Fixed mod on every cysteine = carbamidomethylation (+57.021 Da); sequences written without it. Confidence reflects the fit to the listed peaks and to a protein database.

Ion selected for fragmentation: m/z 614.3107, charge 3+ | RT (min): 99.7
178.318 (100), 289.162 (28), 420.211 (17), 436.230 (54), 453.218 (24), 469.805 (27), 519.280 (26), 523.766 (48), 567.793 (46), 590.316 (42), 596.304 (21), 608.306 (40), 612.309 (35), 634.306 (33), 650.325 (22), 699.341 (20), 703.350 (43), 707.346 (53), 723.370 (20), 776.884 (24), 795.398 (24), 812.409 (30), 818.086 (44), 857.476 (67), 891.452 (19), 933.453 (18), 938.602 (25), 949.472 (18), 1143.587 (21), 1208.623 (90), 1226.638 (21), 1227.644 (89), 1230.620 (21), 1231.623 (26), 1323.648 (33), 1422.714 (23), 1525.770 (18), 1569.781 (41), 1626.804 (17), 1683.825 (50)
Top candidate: ELTNHSLPEIGDVFGGR
Assignment confidence: high
Modifications: none | Theoretical neutral mass: 1839.9115 Da | Backbone bonds with an ion: 11 of 16 | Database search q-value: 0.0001 | Observed mass: 1839.910 Da
Fragment matches:
y3: 289.16
z4: 420.21
y4: 436.23
z5: 519.28
y10 2+: 523.77
b10 2+: 567.79
b11 2+: 596.30
parent-H2O 3+: 608.31
c5: 612.31
z6: 634.31
y6: 650.33
c6: 699.34
b13 2+: 703.35
y7: 707.35
b14 2+: 776.88
b7: 795.40
z9: 933.45
y9: 949.47
z11: 1143.59
c11: 1208.62
z12: 1230.62
z12+H: 1231.62
c12: 1323.65
c13: 1422.71
c14: 1569.78
c15: 1626.80
c16: 1683.83

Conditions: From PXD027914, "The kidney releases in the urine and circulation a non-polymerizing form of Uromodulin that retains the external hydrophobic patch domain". Recorded for this sample: organism: Homo sapiens; method: Orbitrap Fusion Lumos, trypsin digest, EThcD. The peptides come from proteins digested with trypsin. Fragmentation method: EThcD.